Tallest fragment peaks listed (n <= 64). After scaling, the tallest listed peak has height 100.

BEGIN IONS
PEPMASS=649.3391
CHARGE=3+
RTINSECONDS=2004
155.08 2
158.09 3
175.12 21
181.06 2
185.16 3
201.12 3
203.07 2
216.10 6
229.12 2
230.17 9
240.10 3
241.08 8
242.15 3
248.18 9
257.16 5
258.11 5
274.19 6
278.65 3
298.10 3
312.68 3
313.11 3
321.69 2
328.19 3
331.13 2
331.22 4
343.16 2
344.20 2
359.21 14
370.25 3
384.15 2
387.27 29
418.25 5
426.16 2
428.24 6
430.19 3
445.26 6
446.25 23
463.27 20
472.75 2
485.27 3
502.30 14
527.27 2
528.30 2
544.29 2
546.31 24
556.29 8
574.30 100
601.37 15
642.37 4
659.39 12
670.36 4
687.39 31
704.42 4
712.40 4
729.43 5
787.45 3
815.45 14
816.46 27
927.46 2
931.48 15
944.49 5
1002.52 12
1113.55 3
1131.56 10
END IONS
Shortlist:
  (+229.16)-ESQLQEADSQVDLVR - almost certain
Modified residues: a TMT 6/10/11-plex tag on the N-terminus
Elemental formula: C78[13C]4H137N22[15N]O31
Error: -0.0 ppm
Intensity explained: 85%
Source protein: Rho GTPase-activating protein 26 (Arhgap26, A0A8I6APL5)
Residues whose order the peaks leave open: none
Peaks accounted for: 158.09 y1-NH3, 175.12 y1, 201.12 DL-CO internal, 203.07 DS internal, 216.10 SQ internal, 229.12 DL internal, 230.17 tag ion, 240.10 QE-H2O internal, 242.15 QL internal, 257.16 y2-NH3, 258.11 QE internal, 274.19 y2, 313.11 DSQ-H2O internal, 328.19 VDL internal, 331.13 DSQ internal, 331.22 a1, 343.16 QVD internal, 359.21 b1, 370.25 y3-NH3, 387.27 y3, 418.25 a2, 428.24 b2-H2O, 430.19 DSQV internal, 446.25 b2, 485.27 y4-NH3, 502.30 y4, 546.31 a3, 556.29 b3-H2O, 574.30 b3, 601.37 y5, 659.39 a4, 670.36 b4-NH3, 687.39 b4, 712.40 y6-NH3, 729.43 y6, 787.45 a5, 815.45 b5, 816.46 y7, 927.46 b6-NH3, 931.48 y8, 944.49 b6, 1002.52 y9, 1113.55 y10-H2O, 1131.56 y10

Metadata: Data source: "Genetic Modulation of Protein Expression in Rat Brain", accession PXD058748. The sample analysed here came from Rattus norvegicus. Sample details: material: whole brain. Enzyme: trypsin. Note that the data were acquired on Orbitrap Fusion with HCD fragmentation.